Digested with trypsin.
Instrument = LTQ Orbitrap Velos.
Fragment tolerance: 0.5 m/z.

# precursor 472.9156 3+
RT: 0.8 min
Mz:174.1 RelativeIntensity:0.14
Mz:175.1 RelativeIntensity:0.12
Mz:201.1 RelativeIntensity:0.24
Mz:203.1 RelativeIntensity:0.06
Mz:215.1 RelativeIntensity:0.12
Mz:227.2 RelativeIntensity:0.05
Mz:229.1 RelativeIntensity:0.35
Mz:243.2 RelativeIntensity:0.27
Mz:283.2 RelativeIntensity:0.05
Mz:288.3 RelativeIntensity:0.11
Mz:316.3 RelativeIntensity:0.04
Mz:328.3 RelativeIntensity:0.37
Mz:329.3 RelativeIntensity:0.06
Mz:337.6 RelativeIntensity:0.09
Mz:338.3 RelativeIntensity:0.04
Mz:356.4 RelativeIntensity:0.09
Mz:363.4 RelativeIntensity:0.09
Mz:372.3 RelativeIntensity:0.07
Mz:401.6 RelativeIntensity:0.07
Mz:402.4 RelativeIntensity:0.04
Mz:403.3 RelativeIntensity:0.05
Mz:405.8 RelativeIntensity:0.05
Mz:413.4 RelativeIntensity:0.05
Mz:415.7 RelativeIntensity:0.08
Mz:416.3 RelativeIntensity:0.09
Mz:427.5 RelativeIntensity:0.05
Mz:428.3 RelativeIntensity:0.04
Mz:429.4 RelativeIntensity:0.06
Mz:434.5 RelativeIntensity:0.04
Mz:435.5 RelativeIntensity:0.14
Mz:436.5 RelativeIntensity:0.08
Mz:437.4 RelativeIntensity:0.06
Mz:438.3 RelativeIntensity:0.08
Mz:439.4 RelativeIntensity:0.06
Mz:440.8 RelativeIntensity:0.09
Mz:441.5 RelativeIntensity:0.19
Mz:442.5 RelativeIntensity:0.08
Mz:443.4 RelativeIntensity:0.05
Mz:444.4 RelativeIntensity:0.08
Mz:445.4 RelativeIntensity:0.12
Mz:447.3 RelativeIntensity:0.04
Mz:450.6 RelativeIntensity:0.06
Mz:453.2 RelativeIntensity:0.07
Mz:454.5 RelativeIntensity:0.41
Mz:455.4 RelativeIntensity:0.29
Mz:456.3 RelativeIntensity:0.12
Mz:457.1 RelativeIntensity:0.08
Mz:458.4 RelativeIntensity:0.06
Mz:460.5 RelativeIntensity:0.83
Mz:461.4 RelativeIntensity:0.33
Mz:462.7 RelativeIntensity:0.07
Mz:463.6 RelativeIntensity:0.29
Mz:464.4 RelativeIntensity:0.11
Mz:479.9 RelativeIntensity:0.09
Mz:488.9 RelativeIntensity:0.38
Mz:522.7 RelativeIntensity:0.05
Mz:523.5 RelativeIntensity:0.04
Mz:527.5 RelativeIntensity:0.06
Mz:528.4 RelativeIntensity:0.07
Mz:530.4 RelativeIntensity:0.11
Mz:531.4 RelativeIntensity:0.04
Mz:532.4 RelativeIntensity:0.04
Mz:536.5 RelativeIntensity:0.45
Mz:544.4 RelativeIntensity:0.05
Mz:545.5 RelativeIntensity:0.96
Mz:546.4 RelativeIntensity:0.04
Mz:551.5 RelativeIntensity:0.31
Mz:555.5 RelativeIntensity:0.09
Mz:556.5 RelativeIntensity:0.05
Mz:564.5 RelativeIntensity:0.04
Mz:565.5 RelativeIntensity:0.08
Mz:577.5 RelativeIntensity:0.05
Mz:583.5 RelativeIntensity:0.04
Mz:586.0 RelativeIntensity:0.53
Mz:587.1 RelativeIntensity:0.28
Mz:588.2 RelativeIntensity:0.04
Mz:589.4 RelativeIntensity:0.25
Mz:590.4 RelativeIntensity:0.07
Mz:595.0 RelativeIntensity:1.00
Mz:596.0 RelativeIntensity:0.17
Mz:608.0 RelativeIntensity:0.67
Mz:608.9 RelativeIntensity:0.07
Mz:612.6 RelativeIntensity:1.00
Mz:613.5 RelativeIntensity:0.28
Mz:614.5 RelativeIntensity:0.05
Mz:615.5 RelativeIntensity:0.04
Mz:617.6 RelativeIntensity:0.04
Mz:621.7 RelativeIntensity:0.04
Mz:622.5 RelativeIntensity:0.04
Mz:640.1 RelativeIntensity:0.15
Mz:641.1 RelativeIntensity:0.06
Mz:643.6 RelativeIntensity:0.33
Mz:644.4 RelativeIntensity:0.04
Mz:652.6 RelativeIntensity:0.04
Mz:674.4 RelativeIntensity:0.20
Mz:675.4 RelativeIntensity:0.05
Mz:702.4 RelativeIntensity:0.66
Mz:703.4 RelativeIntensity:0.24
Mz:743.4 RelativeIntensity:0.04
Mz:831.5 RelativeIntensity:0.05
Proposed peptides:
#1 DLVISSQSGNQLR	99%
Modifications: none
Calculated monoisotopic mass: 1415.7369 Da
Precursor error: -8.4 ppm
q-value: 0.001
Residues whose order the peaks leave open: D1-L2, S6-Q7, L12-R13
Matched peaks:
y2: 288.3
y3: 416.3
y4: 530.4
y6: 674.4
y6++: 337.6
y8++: 445.4
y9++: 488.9
y10++: 545.5
y11++: 595.0
b2: 229.1
b3: 328.3
b4: 441.5
b5: 528.4
b7: 743.4
b8++: 415.7
b9++: 444.4
b11++: 565.5
b7-H2O++: 363.4
b9-H2O++: 435.5
a2: 201.1
b4 M+1: 442.5
y4 M+1: 531.4
y6 M+1: 675.4